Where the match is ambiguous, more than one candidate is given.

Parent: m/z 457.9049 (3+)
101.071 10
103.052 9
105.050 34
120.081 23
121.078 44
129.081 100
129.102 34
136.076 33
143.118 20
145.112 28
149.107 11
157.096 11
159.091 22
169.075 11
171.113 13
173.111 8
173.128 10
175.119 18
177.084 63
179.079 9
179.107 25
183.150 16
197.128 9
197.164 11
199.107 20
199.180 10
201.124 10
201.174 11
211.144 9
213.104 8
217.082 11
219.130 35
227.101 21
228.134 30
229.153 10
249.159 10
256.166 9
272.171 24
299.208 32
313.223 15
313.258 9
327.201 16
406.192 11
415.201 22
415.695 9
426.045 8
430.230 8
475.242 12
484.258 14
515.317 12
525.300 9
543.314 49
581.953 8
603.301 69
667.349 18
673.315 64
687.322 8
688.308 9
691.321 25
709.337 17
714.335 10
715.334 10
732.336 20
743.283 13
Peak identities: imm(W) at 159.09; y1 at 175.12; b2-NH3 at 211.14; y7-H2O^2+ at 406.19; y7^2+ at 415.20; b4 at 430.23; y3 at 475.24; a5 at 515.32; b5-H2O at 525.30; b5 at 543.31; y5 at 603.30; y6-H2O at 714.34; y6 at 732.34
Likeliest peptide: KVSDLPEGANWR
Conf.: 99%
Chemical formula: C60H94N18O19; Precursor mass error: -1.0 ppm; Cleavages seen: 6 of 11; Source protein: AAA+ ATPase domain-containing protein (LOC112273259, A0A2K1IVC6); Protein positions: 134-145; Organism: Physcomitrium patens; Neutral mass: 1370.693 Da; Residues whose order the peaks leave open: K1-D4, G8-A9, N10-W11

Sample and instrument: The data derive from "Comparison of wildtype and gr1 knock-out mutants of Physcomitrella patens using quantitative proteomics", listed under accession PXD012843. The sample was obtained from Physcomitrium patens. The sample: material: protonema; treatment: high light; time: 1 h; mixed genotypes: wild type background (plastid roGFP2 sensor line) and gr1 knockout. The proteins underwent trypsin digestion. Spectra from Q Exactive, fragmentation method HCD.